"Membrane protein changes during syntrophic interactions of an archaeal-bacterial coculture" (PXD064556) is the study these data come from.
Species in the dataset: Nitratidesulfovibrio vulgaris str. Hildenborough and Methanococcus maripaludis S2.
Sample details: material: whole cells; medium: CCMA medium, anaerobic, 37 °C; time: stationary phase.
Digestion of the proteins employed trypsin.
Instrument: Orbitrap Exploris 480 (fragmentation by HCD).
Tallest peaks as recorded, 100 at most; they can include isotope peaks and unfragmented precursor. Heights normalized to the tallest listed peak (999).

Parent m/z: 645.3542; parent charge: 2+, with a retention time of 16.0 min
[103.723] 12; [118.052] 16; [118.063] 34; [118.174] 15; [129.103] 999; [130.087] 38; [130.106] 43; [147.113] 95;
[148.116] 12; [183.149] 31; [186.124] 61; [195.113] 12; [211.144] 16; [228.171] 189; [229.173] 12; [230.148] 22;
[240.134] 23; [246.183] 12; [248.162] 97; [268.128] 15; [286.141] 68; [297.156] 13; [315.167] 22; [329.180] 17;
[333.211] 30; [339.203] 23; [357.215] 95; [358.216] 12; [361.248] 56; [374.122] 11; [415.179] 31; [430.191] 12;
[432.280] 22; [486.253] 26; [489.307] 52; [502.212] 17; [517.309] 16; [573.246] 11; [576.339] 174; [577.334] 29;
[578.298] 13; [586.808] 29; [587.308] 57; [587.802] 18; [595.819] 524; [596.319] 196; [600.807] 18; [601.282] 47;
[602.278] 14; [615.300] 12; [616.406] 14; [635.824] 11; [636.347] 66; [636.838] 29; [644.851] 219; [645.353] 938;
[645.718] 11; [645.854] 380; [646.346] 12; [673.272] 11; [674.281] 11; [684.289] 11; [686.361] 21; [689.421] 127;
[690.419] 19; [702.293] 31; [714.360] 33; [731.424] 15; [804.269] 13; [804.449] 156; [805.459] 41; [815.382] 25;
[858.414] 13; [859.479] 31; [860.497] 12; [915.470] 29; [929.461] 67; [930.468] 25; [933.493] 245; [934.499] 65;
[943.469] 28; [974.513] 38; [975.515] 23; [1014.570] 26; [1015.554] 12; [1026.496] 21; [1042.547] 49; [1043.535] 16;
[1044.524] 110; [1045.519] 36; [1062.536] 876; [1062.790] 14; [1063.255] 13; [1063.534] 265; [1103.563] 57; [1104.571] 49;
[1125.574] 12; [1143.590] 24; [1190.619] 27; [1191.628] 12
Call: VKEEDISGALTK
ID confidence: 0.99
PTMs: none
Formula: C55H96N14O21
Calculated mass: 1288.6874 Da
Precursor error: +5.0 ppm
Source protein: Conserved hypothetical archaeal protein (MMP0059, Q6M158)
Location: 73-84
Neutral mass: 1288.694 Da
Residues whose order the peaks leave open: none
Peak labels:
y1-H2O 129.103
y1-NH3 130.087
y1-H2O isotope 130.106
y1 147.113
y1 isotope 148.116
b2-NH3 211.144
b2 228.171
b2 isotope 229.173
y2-H2O 230.148
y2 248.162
int(ISGA) 329.180
b3-H2O 339.203
b3 357.215
b3 isotope 358.216
y3 361.248
int(EED) 374.122
y4 432.280
b4 486.253
y5 489.307
y6 576.339
y11-H2O++ 586.808
y11-NH3++ 587.308
y11++ 595.819
y11++ isotope 596.319
b5 601.282
p-H2O++ 636.347
p-NH3++ 636.838
p++ 645.353
p++ isotope 645.854
y7 689.421
y7 isotope 690.419
b6 714.360
y8 804.449
y8 isotope 805.459
b8 858.414
y9-H2O 915.470
b9 929.461
b9 isotope 930.468
y9 933.493
y9 isotope 934.499
b10 1042.547
y10-H2O 1044.524
y10-H2O isotope 1045.519
y10 1062.536
y10 isotope 1063.534
b11-H2O 1125.574
b11 1143.590
y11 1190.619
y11 isotope 1191.628